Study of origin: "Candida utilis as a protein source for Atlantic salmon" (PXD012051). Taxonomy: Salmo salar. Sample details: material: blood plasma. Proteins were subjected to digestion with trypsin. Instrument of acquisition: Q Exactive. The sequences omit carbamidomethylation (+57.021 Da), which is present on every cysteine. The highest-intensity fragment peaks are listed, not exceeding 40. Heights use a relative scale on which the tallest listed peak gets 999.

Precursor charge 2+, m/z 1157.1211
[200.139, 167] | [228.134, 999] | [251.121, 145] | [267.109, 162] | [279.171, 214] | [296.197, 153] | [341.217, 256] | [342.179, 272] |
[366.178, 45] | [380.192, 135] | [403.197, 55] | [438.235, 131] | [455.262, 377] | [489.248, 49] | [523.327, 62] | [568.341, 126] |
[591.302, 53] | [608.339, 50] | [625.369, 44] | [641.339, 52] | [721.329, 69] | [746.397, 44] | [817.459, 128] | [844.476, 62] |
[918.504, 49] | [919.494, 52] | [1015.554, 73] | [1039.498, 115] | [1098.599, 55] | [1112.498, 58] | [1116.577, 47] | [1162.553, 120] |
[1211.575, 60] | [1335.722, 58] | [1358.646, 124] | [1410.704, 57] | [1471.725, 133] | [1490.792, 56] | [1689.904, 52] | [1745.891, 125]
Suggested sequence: INLNLGPTPIQIHDLTYMFL (prob. 90%)
PTMs: none; Molecular formula: C108H169N25O29S; Theoretical neutral mass: 2312.2239 Da; Precursor mass error: +1.6 ppm; Share of listed intensity explained: 59%; Bond coverage: 8 of 19; Precursor neutral mass: 2312.228 Da; Order not fixed by the main ion series: I1-N2, P7-T8, P9-I12, H13-M18, F19-L20
Marked peaks:
[200.139, 167] a(2) | [228.134, 999] b(2) | [251.121, 145] ? | [267.109, 162] ? | [279.171, 214] y(2) | [296.197, 153] ? | [341.217, 256] b(3) | [342.179, 272] int(NLN) |
[366.178, 45] int(IHD) | [380.192, 135] ? | [403.197, 55] ? | [438.235, 131] b(4)-NH3 | [455.262, 377] b(4) | [489.248, 49] ? | [523.327, 62] ? | [568.341, 126] b(5) |
[591.302, 53] ? | [608.339, 50] b(6)-NH3 | [625.369, 44] b(6) | [641.339, 52] ? | [721.329, 69] ? | [746.397, 44] ? | [817.459, 128] ? | [844.476, 62] ? |
[918.504, 49] ? | [919.494, 52] ? | [1015.554, 73] ? | [1039.498, 115] y(8) | [1098.599, 55] ? | [1112.498, 58] ? | [1116.577, 47] ? | [1162.553, 120] ? |
[1211.575, 60] ? | [1335.722, 58] ? | [1358.646, 124] ? | [1410.704, 57] ? | [1471.725, 133] ? | [1490.792, 56] y(12) | [1689.904, 52] ? | [1745.891, 125] y(15)